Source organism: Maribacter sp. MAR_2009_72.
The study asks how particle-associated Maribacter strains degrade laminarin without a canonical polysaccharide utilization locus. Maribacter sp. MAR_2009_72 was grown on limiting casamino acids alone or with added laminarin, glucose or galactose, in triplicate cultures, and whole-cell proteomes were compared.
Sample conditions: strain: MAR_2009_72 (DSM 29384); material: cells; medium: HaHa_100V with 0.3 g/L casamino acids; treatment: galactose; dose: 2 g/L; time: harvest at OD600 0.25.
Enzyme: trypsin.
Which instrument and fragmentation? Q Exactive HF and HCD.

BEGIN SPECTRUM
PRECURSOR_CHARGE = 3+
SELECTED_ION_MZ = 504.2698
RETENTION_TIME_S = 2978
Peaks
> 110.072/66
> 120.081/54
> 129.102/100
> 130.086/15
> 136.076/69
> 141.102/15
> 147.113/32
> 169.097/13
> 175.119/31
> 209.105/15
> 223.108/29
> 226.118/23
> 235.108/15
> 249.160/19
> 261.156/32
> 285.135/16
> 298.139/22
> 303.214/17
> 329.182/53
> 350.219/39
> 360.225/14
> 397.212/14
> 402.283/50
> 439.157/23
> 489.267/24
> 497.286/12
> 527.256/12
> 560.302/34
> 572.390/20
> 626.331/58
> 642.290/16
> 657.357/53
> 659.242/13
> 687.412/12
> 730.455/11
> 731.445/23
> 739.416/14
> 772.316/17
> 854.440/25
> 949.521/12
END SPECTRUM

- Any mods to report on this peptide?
  None to report.

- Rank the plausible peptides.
  VIHFEIDPAEVNK (99%)

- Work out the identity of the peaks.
  129.102 (y_1-18), 110.072 (H immonium), 626.331 (b_5), 120.081 (F immonium), 657.357 (y_6), 329.182 (y_6(2+)), 350.219 (b_3), 560.302 (y_5), 261.156 (y_2), 147.113 (y_1), 854.440 (b_7), 489.267 (y_4), 298.139 (int. PAE), 285.135 (int. HF), 130.086 (y_1-17), 141.102 (int. PA-28), 360.225 (y_3), 739.416 (b_6), 169.097 (int. PA), 497.286 (b_4)

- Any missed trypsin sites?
  Count: 0.